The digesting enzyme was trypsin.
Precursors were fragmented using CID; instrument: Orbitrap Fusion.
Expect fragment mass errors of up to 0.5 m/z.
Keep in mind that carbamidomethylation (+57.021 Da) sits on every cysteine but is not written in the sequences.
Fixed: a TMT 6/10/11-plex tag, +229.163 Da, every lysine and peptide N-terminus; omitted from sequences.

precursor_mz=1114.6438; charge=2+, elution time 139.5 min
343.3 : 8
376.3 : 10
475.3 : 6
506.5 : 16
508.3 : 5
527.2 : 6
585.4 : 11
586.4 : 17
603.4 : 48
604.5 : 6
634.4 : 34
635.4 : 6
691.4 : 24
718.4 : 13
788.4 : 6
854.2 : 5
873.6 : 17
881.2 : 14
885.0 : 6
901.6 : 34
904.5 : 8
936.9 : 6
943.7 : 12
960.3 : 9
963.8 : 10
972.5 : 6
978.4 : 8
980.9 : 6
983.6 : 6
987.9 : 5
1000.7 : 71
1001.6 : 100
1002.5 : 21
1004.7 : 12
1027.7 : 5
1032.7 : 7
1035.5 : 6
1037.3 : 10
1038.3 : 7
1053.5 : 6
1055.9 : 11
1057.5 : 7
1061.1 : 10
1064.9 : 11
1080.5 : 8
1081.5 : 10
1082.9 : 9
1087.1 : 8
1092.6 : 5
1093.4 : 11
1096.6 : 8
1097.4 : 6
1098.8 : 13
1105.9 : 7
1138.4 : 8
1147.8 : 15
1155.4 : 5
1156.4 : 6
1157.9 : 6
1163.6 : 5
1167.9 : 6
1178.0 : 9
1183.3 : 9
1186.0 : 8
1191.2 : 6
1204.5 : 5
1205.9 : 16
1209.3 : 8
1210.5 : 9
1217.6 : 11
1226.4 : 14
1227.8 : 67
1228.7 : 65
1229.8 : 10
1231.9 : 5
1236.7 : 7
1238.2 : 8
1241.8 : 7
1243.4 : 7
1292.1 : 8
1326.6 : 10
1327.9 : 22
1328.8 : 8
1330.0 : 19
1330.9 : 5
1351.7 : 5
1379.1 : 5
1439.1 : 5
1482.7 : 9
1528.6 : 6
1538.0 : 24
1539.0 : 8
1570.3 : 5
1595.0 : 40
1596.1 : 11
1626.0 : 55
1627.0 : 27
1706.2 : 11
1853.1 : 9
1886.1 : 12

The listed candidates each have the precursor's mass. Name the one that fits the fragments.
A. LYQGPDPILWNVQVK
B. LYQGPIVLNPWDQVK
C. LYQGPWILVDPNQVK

Select B (LYQGPIVLNPWDQVK). Matched b and y ions stand at 18 for A, 21 for B and 14 for C.

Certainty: very high
Annotation: 376.3 y1; 475.3 y2; 603.4 y3; 718.4 y4; 904.5 y5; 1001.6 y6; 1228.7 y8; 1327.9 y9; 1538.0 y11; 1595.0 y12; 1886.1 y14; 943.7 y14++; 343.3 b1; 506.5 b2; 634.4 b3; 691.4 b4; 788.4 b5; 901.6 b6; 1000.7 b7; 1227.8 b9; 1626.0 b12; 1853.1 b14; 585.4 y3-H2O; 586.4 y3-NH3; 873.6 a6; 1105.9 precursor-H2O++; 604.5 y3 13C; 635.4 b3 13C; 1002.5 y6 13C; 1229.8 y8 13C; 1328.8 y9 13C; 1539.0 y11 13C; 1596.1 y12 13C; 1627.0 b12 13C